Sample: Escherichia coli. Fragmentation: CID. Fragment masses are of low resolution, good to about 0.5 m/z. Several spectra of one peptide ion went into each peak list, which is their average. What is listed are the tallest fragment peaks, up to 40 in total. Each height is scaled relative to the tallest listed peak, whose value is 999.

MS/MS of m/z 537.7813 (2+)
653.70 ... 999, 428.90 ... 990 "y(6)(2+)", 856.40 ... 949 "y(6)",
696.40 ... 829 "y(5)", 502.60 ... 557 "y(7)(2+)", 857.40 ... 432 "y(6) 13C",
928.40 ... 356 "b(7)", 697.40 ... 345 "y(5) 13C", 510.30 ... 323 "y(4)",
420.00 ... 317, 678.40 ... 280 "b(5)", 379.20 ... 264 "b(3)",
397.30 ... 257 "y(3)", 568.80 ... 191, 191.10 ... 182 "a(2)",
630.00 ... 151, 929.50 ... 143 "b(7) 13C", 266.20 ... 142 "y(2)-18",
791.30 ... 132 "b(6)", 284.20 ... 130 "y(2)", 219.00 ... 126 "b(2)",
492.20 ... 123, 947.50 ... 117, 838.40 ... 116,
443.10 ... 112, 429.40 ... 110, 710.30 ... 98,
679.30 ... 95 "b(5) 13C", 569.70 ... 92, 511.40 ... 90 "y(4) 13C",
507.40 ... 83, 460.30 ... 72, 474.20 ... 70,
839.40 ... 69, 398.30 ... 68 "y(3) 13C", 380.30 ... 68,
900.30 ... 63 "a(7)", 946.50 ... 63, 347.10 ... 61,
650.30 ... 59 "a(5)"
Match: AFC(cam)WLLHK (confidence 0.99)
Mods: carbamidomethylation on C3
Chemical formula: C52H75N13O10S
Intensity explained: 70%
Protein: Putative glutamine amidotransferase YafJ (yafJ, Q47147)